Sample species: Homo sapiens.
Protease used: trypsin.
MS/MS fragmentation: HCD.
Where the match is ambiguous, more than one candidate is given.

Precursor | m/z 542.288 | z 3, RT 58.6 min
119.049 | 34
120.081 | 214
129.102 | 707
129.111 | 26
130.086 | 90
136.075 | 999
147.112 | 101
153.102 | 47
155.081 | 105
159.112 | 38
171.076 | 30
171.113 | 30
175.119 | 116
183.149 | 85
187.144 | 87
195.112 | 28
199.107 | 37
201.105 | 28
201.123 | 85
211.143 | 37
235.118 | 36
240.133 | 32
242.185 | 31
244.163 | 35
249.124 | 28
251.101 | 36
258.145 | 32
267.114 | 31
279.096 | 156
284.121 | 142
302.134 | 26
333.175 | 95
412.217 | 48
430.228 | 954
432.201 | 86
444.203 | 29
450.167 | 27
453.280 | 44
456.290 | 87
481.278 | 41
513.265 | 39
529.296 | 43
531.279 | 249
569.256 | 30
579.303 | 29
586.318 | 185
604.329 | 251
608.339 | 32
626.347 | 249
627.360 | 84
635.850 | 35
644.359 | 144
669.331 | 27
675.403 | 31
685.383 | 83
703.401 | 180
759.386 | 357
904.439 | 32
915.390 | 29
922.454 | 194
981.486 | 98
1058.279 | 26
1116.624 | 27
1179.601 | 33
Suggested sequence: KLSSTSVYDLTPGEK
Confidence in the match: 99%
Modified residues: none
Chemical formula: C71H117N17O26
Calculated monoisotopic mass: 1623.8356 Da
From protein: Bromodomain adjacent to zinc finger domain protein 1A (BAZ1A, Q9NRL2)
Taxon: Homo sapiens
Measured neutral mass: 1623.842 Da
Identified fragments: 129.102: y1-18 | 130.086: y1-17 | 136.075: imm. Y | 147.112: y1 | 155.081: internal-PG | 171.113: internal-TP-28 | 199.107: internal-TP | 201.123: internal-LS | 242.185: b2 | 251.101: internal-YD-28 | 258.145: y2-18 | 279.096: internal-YD | 284.121: internal-PGE | 333.175: y3 | 412.217: y4-18 | 430.228: y4 | 513.265: y5-18 | 531.279: y5 | 586.318: b6-18 | 604.329: b6 | 626.347: y6-18 | 644.359: y6 | 675.403: a7 | 685.383: b7-18 | 703.401: b7 | 759.386: y7 | 904.439: y8-18 | 922.454: y8 | 981.486: b9